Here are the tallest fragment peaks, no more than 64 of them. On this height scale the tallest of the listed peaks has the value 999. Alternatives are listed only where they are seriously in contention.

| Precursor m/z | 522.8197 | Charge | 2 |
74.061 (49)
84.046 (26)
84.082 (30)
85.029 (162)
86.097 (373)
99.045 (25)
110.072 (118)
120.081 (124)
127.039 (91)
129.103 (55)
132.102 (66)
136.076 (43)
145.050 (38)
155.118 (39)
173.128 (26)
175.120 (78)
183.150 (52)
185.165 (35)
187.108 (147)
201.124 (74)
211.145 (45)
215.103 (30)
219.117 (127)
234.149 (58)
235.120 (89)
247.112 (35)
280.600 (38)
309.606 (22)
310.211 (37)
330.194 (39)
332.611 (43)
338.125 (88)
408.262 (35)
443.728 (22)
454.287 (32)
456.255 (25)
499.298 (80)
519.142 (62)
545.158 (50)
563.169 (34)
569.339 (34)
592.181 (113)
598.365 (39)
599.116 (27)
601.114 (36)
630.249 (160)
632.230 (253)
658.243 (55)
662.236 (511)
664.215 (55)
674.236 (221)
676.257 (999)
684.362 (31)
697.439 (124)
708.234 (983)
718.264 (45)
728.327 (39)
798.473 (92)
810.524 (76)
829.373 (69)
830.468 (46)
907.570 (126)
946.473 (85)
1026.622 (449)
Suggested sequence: HPIVVPGLGR (99%)
Elemental formula: C48H81N15O11; Monoisotopic mass: 1043.6240 Da; Intensity explained: 16%; Bond coverage: 6 of 9; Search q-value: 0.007; From protein: General transcription factor 3C polypeptide 1 (GTF3C1, Q12789); Position in protein: 780-789; Precursor neutral mass: 1043.625 Da; Residues whose order the peaks leave open: P6-G9
Annotation:
74.061 (49) "?"
84.046 (26) "?"
84.082 (30) "?"
85.029 (162) "?"
86.097 (373) "imm(L/I)"
99.045 (25) "?"
110.072 (118) "imm(H)"
120.081 (124) "?"
127.039 (91) "?"
129.103 (55) "?"
132.102 (66) "?"
136.076 (43) "?"
145.050 (38) "?"
155.118 (39) "?"
173.128 (26) "?"
175.120 (78) "y1"
183.150 (52) "?"
185.165 (35) "?"
187.108 (147) "?"
201.124 (74) "?"
211.145 (45) "?"
215.103 (30) "?"
219.117 (127) "?"
234.149 (58) "?"
235.120 (89) "b2"
247.112 (35) "?"
280.600 (38) "?"
309.606 (22) "?"
310.211 (37) "?"
330.194 (39) "b3-H2O"
332.611 (43) "?"
338.125 (88) "?"
408.262 (35) "?"
443.728 (22) "?"
454.287 (32) "y9++"
456.255 (25) "?"
499.298 (80) "y5"
519.142 (62) "?"
545.158 (50) "?"
563.169 (34) "?"
569.339 (34) "?"
592.181 (113) "?"
598.365 (39) "y6"
599.116 (27) "?"
601.114 (36) "?"
630.249 (160) "?"
632.230 (253) "?"
658.243 (55) "?"
662.236 (511) "?"
664.215 (55) "?"
674.236 (221) "?"
676.257 (999) "?"
684.362 (31) "?"
697.439 (124) "y7"
708.234 (983) "?"
718.264 (45) "?"
728.327 (39) "?"
798.473 (92) "?"
810.524 (76) "y8"
829.373 (69) "?"
830.468 (46) "?"
907.570 (126) "y9"
946.473 (85) "?"
1026.622 (449) "?"

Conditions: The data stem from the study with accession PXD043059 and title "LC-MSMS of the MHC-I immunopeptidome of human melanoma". Sample source (organism): Homo sapiens. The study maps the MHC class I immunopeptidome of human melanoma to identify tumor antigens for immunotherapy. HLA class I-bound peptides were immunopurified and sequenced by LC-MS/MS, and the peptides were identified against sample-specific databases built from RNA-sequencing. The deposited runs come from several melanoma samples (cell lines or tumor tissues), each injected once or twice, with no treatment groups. Conditions of this sample: extract: MHC class I immunoprecipitated peptides. Sample preparation did not include digestion with a protease. Measurements were performed with orbitrap as the instrument.